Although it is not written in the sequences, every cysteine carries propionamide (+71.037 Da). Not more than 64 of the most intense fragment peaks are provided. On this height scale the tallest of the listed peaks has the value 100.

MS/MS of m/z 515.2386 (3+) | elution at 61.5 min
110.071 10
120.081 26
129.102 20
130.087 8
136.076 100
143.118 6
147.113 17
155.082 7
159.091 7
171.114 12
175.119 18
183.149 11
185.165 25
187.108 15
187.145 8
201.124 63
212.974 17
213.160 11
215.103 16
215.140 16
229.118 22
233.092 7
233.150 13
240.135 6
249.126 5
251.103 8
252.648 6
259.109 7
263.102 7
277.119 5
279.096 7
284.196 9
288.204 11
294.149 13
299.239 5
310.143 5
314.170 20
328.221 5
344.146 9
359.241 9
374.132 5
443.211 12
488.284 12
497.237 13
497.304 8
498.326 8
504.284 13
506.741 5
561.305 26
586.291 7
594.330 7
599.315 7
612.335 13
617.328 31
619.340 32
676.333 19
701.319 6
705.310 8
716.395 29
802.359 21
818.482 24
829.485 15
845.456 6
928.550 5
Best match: VDVEFDYDGPLM[Oxidation]K
Probability correct: 0.99
Modified residues: oxidation on M12
Molecular formula: C69H102N14O24S
Calculated mass: 1542.6912 Da
Intensity explained: 37%
Bonds covered: 9 of 12
Protein: 4-aminobutyrate aminotransferase, mitochondrial (ABAT, F1MFB7)
Residues: 35-47
Taxon: Bos taurus
Observed mass: 1542.694 Da
Order taken from the database: V1-D2, F5-D6, P10-L11
Fragment assignments: immonium F 120.081, y1-H2O+ 129.102, y1-NH3+ 130.087, immonium Y 136.076, y1+ 147.113, a2+ 187.108, b2+ 215.103, y4++ 252.648, y2-NH3+ 277.119, y2+ 294.149, b3+ 314.170, DVE internal 344.146, b4+ 443.211, y4+ 504.284, y5+ 561.305, y6-CH4SO+ 612.335, y6+ 676.333, b6+ 705.310
Looks chimeric with: KVEYVPLVEEALR, 3+, precursor 515.63. Ions: y1+ 175.119, y2+ 288.204, y3+ 359.241, y4+ 488.284, y5+ 617.328, b6+ 716.395, b7+ 829.485, b8+ 928.550

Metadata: The analysed material came from Bos taurus. Cleavage enzyme: trypsin. Instrument used: Q Exactive HF.